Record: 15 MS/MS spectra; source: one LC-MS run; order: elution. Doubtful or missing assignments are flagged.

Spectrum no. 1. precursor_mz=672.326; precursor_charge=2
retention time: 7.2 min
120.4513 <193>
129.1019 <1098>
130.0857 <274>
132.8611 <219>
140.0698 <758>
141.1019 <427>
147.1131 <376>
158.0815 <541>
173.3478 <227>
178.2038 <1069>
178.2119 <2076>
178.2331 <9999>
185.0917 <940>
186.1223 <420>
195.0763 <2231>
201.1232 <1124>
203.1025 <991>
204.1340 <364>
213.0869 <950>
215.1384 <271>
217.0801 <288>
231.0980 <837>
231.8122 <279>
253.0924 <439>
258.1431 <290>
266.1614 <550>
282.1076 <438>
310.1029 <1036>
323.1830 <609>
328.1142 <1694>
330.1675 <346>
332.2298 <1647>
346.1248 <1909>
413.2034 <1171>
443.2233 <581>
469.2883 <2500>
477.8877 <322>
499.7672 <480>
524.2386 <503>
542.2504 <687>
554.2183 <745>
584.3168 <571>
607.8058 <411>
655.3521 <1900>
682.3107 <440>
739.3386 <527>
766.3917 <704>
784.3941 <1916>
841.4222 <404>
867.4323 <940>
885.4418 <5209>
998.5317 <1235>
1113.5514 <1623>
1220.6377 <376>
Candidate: ETDITEADHK(cam)K (0.70) / none of these (0.30)
Fragment annotation:
| m/z | ion |
|---|---|
| 147.1131 | y1 |
| 332.2298 | y2 |
| 469.2883 | y3 |
| 584.3168 | y4 |
| 655.3521 | y5 |
| 784.3941 | y6 |
| 885.4418 | y7 |
| 443.2233 | y7++ |
| 998.5317 | y8 |
| 499.7672 | y8++ |
| 1113.5514 | y9 |
| 607.8058 | y10++ |
| 231.0980 | b2 |
| 346.1248 | b3 |
| 129.1019 | y1-H2O |
| 130.0857 | y1-NH3 |
| 766.3917 | y6-H2O |
| 867.4323 | y7-H2O |
| 213.0869 | b2-H2O |
| 328.1142 | b3-H2O |
| 542.2504 | b5-H2O |
| 203.1025 | a2 |
| 215.1384 | int IT |
| 217.0801 | int TD |
| 253.0924 | int DH |
| 323.1830 | int HK(cam) |
| 330.1675 | int TDI |

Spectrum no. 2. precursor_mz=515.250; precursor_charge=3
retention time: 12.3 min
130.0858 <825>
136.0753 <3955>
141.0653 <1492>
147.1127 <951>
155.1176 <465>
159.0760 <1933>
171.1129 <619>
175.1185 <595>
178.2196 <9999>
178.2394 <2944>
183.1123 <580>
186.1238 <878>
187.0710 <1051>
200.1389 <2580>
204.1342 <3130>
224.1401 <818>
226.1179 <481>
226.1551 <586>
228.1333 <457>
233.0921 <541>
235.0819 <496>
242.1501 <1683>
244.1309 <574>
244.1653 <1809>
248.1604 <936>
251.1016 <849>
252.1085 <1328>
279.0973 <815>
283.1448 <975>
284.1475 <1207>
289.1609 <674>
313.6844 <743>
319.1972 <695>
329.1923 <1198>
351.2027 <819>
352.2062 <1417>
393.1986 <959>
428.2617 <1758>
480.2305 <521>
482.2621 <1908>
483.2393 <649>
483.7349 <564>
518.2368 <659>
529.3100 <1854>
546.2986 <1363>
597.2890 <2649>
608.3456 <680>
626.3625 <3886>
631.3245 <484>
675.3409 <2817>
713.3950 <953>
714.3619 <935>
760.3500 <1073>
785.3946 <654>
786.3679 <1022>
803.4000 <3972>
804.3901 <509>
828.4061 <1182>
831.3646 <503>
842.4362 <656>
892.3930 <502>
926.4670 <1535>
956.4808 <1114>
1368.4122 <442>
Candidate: GEGTDKNESPTVGPR (0.99)
Fragment annotation:
| m/z | ion |
|---|---|
| 175.1185 | y1 |
| 329.1923 | y3 |
| 428.2617 | y4 |
| 529.3100 | y5 |
| 626.3625 | y6 |
| 313.6844 | y6++ |
| 713.3950 | y7 |
| 842.4362 | y8 |
| 956.4808 | y9 |
| 187.0710 | b2 |
| 608.3456 | y6-H2O |
| 159.0760 | a2 |

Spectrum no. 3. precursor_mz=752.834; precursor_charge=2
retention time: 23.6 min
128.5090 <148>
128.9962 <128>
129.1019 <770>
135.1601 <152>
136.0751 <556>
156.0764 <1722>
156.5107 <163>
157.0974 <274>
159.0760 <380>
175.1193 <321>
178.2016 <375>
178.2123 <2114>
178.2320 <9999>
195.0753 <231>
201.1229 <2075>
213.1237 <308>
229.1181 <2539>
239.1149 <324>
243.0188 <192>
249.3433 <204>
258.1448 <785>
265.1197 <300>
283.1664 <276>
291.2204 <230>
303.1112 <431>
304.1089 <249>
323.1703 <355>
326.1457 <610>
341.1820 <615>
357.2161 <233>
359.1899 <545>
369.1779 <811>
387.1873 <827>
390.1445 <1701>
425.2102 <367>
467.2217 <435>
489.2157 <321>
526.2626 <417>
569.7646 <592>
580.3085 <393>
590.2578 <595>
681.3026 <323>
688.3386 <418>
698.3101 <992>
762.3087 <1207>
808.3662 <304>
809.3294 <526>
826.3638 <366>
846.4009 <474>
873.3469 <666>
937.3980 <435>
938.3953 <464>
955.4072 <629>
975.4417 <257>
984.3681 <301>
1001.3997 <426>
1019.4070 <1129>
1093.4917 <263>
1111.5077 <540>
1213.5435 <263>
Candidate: VETGVEQGDTVSM(ox)H (0.99)
Fragment annotation:
| m/z | ion |
|---|---|
| 156.0764 | y1 |
| 303.1112 | y2 |
| 390.1445 | y3 |
| 489.2157 | y4 |
| 590.2578 | y5 |
| 762.3087 | y7 |
| 1019.4070 | y9 |
| 229.1181 | b2 |
| 387.1873 | b4 |
| 239.1149 | y2-CH4SO |
| 326.1457 | y3-CH4SO |
| 526.2626 | y5-CH4SO |
| 698.3101 | y7-CH4SO |
| 826.3638 | y8-CH4SO |
| 873.3469 | y8-NH3 |
| 955.4072 | y9-CH4SO |
| 1001.3997 | y9-H2O |
| 1111.5077 | y11-CH4SO |
| 369.1779 | b4-H2O |
| 201.1229 | a2 |
| 359.1899 | a4 |
| 258.1448 | int TGV |

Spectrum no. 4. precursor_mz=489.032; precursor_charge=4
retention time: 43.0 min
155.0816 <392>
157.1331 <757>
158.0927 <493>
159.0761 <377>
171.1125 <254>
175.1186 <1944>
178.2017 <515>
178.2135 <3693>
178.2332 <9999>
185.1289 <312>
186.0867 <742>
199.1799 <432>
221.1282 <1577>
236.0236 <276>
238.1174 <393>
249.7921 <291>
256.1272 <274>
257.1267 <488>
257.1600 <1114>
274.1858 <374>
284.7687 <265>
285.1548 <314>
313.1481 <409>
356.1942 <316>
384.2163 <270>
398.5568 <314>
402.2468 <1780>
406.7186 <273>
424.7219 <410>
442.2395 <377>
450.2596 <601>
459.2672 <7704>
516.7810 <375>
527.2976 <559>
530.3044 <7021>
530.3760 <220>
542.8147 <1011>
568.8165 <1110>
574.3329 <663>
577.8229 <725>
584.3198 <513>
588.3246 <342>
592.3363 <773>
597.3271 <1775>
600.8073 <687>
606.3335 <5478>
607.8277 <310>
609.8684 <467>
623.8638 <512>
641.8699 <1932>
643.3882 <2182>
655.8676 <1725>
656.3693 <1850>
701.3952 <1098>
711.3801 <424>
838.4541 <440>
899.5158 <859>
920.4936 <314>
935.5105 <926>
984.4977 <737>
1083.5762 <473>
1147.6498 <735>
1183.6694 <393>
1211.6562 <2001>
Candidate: KVM(ox)LRPASPGTGVIAGGAVR (0.98)
Fragment annotation:
| m/z | ion |
|---|---|
| 175.1186 | y1 |
| 274.1858 | y2 |
| 402.2468 | y4 |
| 459.2672 | y5 |
| 530.3044 | y6 |
| 643.3882 | y7 |
| 899.5158 | b8 |
| 450.2596 | b8++ |
| 527.2976 | b10++ |
| 577.8229 | b11++ |
| 1211.6562 | b12 |
| 606.3335 | b12++ |
| 655.8676 | b13++ |
| 158.0927 | y1-NH3 |
| 257.1600 | y2-NH3 |
| 442.2395 | y5-NH3 |
| 568.8165 | b11-H2O++ |
| 597.3271 | b12-H2O++ |
| 1183.6694 | a12 |
| 155.0816 | int PG |
| 157.1331 | int IA-CO |
| 159.0761 | int AS |
| 171.1125 | int AV |
| 185.1289 | int IA |
| 186.0867 | int AGG |
| 238.1174 | int PAS-H2O |
| 256.1272 | int PAS |
| 257.1267 | int AGGA |
| 285.1548 | int GGAV |
| 313.1481 | int ASPG |
| 656.3693 | b13++ isotope |

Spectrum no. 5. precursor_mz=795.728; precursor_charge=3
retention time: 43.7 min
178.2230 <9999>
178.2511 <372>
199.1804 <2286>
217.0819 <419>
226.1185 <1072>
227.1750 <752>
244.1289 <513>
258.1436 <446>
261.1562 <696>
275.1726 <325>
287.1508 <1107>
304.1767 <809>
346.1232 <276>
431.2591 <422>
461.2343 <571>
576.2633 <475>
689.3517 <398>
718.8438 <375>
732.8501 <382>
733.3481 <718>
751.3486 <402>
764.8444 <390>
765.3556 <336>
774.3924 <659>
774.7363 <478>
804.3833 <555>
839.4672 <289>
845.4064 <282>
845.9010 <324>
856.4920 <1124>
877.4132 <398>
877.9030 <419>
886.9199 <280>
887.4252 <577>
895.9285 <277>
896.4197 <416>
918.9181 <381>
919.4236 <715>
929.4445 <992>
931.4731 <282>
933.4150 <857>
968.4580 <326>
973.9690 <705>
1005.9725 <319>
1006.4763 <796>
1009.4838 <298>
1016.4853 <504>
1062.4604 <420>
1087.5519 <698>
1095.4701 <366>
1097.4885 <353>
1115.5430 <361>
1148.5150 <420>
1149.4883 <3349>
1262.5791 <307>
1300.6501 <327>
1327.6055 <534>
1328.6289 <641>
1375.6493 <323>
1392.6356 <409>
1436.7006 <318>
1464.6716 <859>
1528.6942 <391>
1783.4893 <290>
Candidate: FRPPTTGGDSVM(ox)EHPQTVGLNK picked at isotope +1 (0.90)
Fragment annotation:
| m/z | ion |
|---|---|
| 261.1562 | y2 |
| 431.2591 | y4 |
| 856.4920 | y8 |
| 304.1767 | b2 |
| 929.4445 | b9 |
| 1016.4853 | b10 |
| 1115.5430 | b11 |
| 1262.5791 | b12 |
| 1528.6942 | b14 |
| 764.8444 | b14++ |
| 877.4132 | b16++ |
| 1005.9725 | b19++ |
| 244.1289 | y2-NH3 |
| 839.4672 | y8-NH3 |
| 287.1508 | b2-NH3 |
| 918.9181 | b17-H2O++ |
| 919.4236 | b17-NH3++ |
| 968.4580 | b18-H2O++ |
| 1087.5519 | a11 |
| 258.1436 | int TVG |
| 1006.4763 | b19++ isotope |

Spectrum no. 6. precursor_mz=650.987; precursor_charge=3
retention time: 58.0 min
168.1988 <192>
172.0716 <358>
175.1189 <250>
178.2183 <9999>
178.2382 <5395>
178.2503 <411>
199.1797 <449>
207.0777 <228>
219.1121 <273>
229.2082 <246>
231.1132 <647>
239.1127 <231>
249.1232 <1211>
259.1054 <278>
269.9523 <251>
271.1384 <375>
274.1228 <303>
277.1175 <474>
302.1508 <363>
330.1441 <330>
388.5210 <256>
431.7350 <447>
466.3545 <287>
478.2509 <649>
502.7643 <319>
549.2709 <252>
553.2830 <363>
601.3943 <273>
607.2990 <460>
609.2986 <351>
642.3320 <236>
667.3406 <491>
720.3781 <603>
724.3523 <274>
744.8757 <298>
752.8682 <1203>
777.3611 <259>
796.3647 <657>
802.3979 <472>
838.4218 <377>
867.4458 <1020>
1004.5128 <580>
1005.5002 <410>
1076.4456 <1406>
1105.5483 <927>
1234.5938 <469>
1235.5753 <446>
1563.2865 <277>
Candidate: EFAVGNVETHFIEHH(cam)K (0.40) / EFAVGNVETHFIEH(cam)HK (0.35) / none of these (0.25)
The site of the modification is ambiguous.
Fragment annotation for the first candidate:
| m/z | ion |
|---|---|
| 478.2509 | y3 |
| 607.2990 | y4 |
| 720.3781 | y5 |
| 867.4458 | y6 |
| 1004.5128 | y7 |
| 502.7643 | y7++ |
| 1105.5483 | y8 |
| 553.2830 | y8++ |
| 1234.5938 | y9 |
| 667.3406 | y10++ |
| 724.3523 | y11++ |
| 752.8682 | y12++ |
| 802.3979 | y13++ |
| 277.1175 | b2 |
| 231.1132 | y3-NH3++ |
| 609.2986 | y9-NH3++ |
| 259.1054 | b2-H2O |
| 330.1441 | b3-H2O |
| 249.1232 | a2 |
| 271.1384 | int VGN |

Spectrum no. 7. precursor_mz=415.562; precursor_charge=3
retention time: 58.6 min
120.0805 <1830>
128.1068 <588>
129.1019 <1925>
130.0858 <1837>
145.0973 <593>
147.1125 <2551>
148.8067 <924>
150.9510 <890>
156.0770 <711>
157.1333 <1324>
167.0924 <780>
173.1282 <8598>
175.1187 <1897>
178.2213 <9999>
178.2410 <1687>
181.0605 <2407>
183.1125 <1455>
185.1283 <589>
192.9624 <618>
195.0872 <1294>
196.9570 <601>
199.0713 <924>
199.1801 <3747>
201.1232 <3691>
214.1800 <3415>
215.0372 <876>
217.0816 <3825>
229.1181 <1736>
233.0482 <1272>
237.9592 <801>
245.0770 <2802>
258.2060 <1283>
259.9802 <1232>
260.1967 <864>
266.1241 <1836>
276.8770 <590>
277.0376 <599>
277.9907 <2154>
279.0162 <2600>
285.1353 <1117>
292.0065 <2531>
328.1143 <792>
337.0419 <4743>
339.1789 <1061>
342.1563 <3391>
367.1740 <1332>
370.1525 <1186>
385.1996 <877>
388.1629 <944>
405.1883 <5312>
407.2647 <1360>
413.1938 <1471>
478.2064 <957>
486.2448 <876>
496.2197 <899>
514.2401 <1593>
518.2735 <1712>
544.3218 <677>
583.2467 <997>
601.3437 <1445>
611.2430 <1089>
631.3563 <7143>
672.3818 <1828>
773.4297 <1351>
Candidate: ILDETAGHFLK picked at isotope +1 (0.90)
Fragment annotation:
| m/z | ion |
|---|---|
| 147.1125 | y1 |
| 260.1967 | y2 |
| 407.2647 | y3 |
| 544.3218 | y4 |
| 601.3437 | y5 |
| 672.3818 | y6 |
| 773.4297 | y7 |
| 129.1019 | y1-H2O |
| 130.0858 | y1-NH3 |
| 199.1801 | a2 |
| 120.0805 | Imm-F |

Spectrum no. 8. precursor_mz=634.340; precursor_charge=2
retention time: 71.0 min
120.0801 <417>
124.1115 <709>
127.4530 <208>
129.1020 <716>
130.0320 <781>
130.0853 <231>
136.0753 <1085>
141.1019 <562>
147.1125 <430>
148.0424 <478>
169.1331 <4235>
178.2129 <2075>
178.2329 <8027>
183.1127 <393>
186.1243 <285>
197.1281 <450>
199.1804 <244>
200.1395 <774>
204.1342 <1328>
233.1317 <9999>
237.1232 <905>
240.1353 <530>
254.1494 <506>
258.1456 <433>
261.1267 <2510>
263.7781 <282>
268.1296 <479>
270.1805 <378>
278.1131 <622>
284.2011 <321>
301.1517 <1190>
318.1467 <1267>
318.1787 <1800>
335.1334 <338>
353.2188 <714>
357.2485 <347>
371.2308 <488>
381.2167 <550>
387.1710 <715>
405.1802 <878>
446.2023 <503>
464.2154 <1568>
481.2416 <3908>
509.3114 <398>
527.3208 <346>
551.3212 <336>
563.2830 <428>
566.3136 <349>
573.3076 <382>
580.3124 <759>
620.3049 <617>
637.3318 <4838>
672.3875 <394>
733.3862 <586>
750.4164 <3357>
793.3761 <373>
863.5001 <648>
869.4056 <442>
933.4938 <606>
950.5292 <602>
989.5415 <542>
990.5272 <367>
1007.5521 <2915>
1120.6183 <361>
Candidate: M(ox)IGSIIGVYNGK (0.99)
Fragment annotation:
| m/z | ion |
|---|---|
| 147.1125 | y1 |
| 204.1342 | y2 |
| 318.1787 | y3 |
| 481.2416 | y4 |
| 580.3124 | y5 |
| 637.3318 | y6 |
| 750.4164 | y7 |
| 863.5001 | y8 |
| 950.5292 | y9 |
| 1007.5521 | y10 |
| 261.1267 | b2 |
| 318.1467 | b3 |
| 405.1802 | b4 |
| 129.1020 | y1-H2O |
| 130.0853 | y1-NH3 |
| 186.1243 | y2-H2O |
| 301.1517 | y3-NH3 |
| 464.2154 | y4-NH3 |
| 563.2830 | y5-NH3 |
| 620.3049 | y6-NH3 |
| 733.3862 | y7-NH3 |
| 933.4938 | y9-NH3 |
| 989.5415 | y10-H2O |
| 990.5272 | y10-NH3 |
| 197.1281 | b2-CH4SO |
| 254.1494 | b3-CH4SO |
| 387.1710 | b4-H2O |
| 233.1317 | a2 |
| 240.1353 | int IGS-H2O |
| 258.1456 | int IGS |
| 270.1805 | int IGV |
| 278.1131 | int YN |
| 335.1334 | int YNG |
| 371.2308 | int IGSI |
| 136.0753 | Imm-Y |

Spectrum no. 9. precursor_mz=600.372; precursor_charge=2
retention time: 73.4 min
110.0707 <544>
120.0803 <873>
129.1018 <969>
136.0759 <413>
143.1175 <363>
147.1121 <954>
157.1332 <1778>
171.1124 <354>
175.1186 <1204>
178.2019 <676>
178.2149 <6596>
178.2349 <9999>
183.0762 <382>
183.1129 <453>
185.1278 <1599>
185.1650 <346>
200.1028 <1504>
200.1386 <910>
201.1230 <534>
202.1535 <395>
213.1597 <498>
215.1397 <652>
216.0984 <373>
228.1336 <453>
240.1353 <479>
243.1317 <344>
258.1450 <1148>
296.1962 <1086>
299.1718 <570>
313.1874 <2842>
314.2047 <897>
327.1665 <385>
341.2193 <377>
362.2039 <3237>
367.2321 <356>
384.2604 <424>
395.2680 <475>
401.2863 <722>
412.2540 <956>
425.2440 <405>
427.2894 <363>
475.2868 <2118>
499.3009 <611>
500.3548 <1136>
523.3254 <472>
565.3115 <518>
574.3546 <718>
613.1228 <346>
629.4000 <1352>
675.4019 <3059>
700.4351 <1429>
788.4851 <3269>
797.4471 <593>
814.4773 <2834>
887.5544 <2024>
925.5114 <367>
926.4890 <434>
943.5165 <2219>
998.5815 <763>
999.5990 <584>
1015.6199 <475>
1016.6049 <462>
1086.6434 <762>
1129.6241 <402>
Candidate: IAQVLTVISQK (0.99)
Fragment annotation:
| m/z | ion |
|---|---|
| 147.1121 | y1 |
| 362.2039 | y3 |
| 475.2868 | y4 |
| 574.3546 | y5 |
| 675.4019 | y6 |
| 788.4851 | y7 |
| 887.5544 | y8 |
| 1015.6199 | y9 |
| 1086.6434 | y10 |
| 185.1278 | b2 |
| 313.1874 | b3 |
| 412.2540 | b4 |
| 129.1018 | y1-H2O |
| 258.1450 | y2-NH3 |
| 998.5815 | y9-NH3 |
| 499.3009 | y9-H2O++ |
| 157.1332 | a2 |
| 384.2604 | a4 |
| 296.1962 | int VLT-H2O |
| 299.1718 | int AQV |
| 314.2047 | int VLT |
| 341.2193 | int QVL |
| 427.2894 | int LTVI |

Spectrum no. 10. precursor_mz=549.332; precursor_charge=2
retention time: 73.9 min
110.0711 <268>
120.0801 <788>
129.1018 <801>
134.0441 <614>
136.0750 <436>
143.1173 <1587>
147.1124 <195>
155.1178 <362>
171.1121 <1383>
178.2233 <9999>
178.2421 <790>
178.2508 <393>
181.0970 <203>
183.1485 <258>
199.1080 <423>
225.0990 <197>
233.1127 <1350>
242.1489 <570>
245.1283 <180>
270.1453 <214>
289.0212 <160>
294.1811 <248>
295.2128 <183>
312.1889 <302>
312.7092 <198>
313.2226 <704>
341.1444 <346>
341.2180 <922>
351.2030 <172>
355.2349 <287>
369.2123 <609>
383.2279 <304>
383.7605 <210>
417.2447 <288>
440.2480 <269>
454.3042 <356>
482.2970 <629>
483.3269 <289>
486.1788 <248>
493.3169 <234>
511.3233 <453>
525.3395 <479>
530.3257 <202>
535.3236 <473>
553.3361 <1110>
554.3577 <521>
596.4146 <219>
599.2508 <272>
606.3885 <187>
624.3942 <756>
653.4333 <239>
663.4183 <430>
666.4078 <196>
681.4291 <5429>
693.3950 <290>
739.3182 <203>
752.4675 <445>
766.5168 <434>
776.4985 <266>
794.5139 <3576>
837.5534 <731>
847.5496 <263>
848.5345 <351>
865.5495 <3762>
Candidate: KLAPTIGIAVD (0.99)
Fragment annotation:
| m/z | ion |
|---|---|
| 134.0441 | y1 |
| 233.1127 | y2 |
| 313.2226 | b3 |
| 511.3233 | b5 |
| 312.7092 | b6++ |
| 681.4291 | b7 |
| 341.2180 | b7++ |
| 794.5139 | b8 |
| 865.5495 | b9 |
| 295.2128 | b3-H2O |
| 493.3169 | b5-H2O |
| 663.4183 | b7-H2O |
| 776.4985 | b8-H2O |
| 483.3269 | a5 |
| 653.4333 | a7 |
| 766.5168 | a8 |
| 837.5534 | a9 |
| 242.1489 | int GIA |
| 270.1453 | int APT |
| 294.1811 | int PTI-H2O |
| 312.1889 | int PTI |
| 355.2349 | int IGIA |
| 369.2123 | int PTIG |
| 383.2279 | int LAPT |
| 482.2970 | int PTIGI |
| 553.3361 | int PTIGIA |

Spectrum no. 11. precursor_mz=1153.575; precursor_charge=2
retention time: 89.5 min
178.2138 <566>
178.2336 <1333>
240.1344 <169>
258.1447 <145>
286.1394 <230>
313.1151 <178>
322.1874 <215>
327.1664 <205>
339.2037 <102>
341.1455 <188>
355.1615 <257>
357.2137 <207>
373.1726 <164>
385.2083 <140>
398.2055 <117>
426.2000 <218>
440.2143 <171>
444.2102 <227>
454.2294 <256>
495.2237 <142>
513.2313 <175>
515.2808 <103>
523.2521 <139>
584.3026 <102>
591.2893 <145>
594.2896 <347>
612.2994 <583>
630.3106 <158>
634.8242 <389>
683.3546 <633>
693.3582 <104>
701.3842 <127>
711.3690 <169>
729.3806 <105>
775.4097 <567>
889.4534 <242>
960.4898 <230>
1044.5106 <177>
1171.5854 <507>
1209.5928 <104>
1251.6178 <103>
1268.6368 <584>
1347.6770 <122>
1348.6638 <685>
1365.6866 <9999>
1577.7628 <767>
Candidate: VN(deam)GLSASVPDPPPNANPNLEFR (0.85) / none of these (0.15)
Fragment annotation:
| m/z | ion |
|---|---|
| 322.1874 | y2 |
| 775.4097 | y6 |
| 889.4534 | y7 |
| 960.4898 | y8 |
| 1171.5854 | y10 |
| 1268.6368 | y11 |
| 634.8242 | y11++ |
| 1365.6866 | y12 |
| 683.3546 | y12++ |
| 1577.7628 | y14 |
| 385.2083 | b4 |
| 630.3106 | b7 |
| 729.3806 | b8 |
| 1251.6178 | y11-NH3 |
| 1347.6770 | y12-H2O |
| 1348.6638 | y12-NH3 |
| 454.2294 | b5-H2O |
| 612.2994 | b7-H2O |
| 711.3690 | b8-H2O |
| 357.2137 | a4 |
| 701.3842 | a8 |
| 240.1344 | int GLS-H2O |
| 258.1447 | int GLS |
| 286.1394 | int N(deam)GL |
| 373.1726 | int N(deam)GLS |
| 591.2893 | int PPPNAN |

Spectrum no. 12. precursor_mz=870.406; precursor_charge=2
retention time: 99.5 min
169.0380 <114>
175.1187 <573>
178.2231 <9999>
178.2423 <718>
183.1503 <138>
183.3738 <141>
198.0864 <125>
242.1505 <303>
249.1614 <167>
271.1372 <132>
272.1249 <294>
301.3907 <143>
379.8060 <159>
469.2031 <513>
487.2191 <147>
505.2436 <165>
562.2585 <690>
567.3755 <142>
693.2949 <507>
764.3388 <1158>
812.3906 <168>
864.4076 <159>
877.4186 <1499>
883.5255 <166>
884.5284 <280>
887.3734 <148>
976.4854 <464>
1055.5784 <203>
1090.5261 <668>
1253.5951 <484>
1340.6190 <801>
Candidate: (carb)-DLQSYNVIAMGSQDR (0.85) / none of these (0.15)
Fragment annotation:
| m/z | ion |
|---|---|
| 175.1187 | y1 |
| 505.2436 | y4 |
| 562.2585 | y5 |
| 693.2949 | y6 |
| 764.3388 | y7 |
| 877.4186 | y8 |
| 1090.5261 | y10 |
| 1253.5951 | y11 |
| 1340.6190 | y12 |
| 272.1249 | b2 |
| 487.2191 | b4 |
| 976.4854 | b8 |
| 469.2031 | b4-H2O |

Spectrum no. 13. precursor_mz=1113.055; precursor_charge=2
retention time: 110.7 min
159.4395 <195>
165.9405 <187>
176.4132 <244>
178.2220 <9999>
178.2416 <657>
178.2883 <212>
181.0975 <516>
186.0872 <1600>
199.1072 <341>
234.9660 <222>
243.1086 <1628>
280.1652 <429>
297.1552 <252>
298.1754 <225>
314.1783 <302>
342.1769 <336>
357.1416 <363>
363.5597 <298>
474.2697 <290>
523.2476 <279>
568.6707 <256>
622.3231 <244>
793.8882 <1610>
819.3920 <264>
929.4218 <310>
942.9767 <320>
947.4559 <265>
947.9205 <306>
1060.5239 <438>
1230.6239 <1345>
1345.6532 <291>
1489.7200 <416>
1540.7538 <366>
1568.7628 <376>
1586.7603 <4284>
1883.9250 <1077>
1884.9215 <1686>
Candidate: NAGVPTVPGSDGLLQS(fo)TEEAVR (0.65) / NAGVPTVPGSDGLLQST(fo)EEAVR (0.20) / none of these (0.15)
The site of the modification is ambiguous.
Fragment annotation for the first candidate:
| m/z | ion |
|---|---|
| 474.2697 | y4 |
| 819.3920 | y7 |
| 947.4559 | y8 |
| 1060.5239 | y9 |
| 1230.6239 | y11 |
| 1345.6532 | y12 |
| 1489.7200 | y14 |
| 1586.7603 | y15 |
| 793.8882 | y15++ |
| 1883.9250 | y18 |
| 186.0872 | b2 |
| 243.1086 | b3 |
| 342.1769 | b4 |
| 929.4218 | y8-H2O |
| 1568.7628 | y15-H2O |
| 523.2476 | b6-NH3 |
| 622.3231 | b7-NH3 |
| 181.0975 | int PT-H2O |
| 199.1072 | int PT |
| 280.1652 | int VPT-H2O |
| 298.1754 | int VPT |
| 357.1416 | int PGSD |
| 1884.9215 | y18 isotope |

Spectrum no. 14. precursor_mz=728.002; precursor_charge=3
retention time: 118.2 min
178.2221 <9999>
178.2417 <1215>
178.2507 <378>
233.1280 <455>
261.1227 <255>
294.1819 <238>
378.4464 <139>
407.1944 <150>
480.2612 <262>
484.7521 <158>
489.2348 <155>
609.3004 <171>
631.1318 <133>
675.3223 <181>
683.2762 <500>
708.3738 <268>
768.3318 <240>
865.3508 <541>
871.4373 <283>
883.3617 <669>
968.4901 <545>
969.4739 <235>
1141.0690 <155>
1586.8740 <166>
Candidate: EAPHADFDPYAPYVEWFK (0.90)
Fragment annotation:
| m/z | ion |
|---|---|
| 294.1819 | y2 |
| 480.2612 | y3 |
| 609.3004 | y4 |
| 708.3738 | y5 |
| 871.4373 | y6 |
| 968.4901 | y7 |
| 484.7521 | y7++ |
| 768.3318 | b7 |
| 883.3617 | b8 |
| 865.3508 | b8-H2O |

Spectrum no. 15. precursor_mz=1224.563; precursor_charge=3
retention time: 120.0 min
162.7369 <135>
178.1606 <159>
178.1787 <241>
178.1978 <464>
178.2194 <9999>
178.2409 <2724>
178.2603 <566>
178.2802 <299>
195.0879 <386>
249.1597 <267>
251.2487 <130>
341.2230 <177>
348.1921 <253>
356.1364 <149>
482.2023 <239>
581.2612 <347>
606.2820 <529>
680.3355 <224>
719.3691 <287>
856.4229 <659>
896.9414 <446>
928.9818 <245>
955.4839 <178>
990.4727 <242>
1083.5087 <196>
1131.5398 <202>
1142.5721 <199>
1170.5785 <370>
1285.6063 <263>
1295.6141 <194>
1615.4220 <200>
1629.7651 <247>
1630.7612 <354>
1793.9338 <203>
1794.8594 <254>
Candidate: GHTADVVDLNWSPDDSM(ox)LASGSLDNTVHIWNMR picked at isotope +2 (0.85) / none of these (0.15)
Fragment annotation:
| m/z | ion |
|---|---|
| 606.2820 | y4 |
| 719.3691 | y5 |
| 856.4229 | y6 |
| 955.4839 | y7 |
| 1170.5785 | y9 |
| 1285.6063 | y10 |
| 1629.7651 | y14 |
| 195.0879 | b2 |
| 482.2023 | b5 |
| 581.2612 | b6 |
| 680.3355 | b7 |
| 1295.6141 | b12 |
| 1630.7612 | y14 isotope |

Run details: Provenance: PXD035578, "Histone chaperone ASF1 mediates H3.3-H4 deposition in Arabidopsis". Source species: Arabidopsis thaliana. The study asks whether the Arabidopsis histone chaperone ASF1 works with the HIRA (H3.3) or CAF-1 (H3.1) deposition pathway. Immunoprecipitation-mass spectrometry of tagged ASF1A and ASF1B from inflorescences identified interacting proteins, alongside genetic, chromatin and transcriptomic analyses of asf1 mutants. Sample conditions: strain: Col-0; method: IP-MS, 140 min gradient, Orbitrap. Digestion protease: trypsin. Fragmentation used: HCD.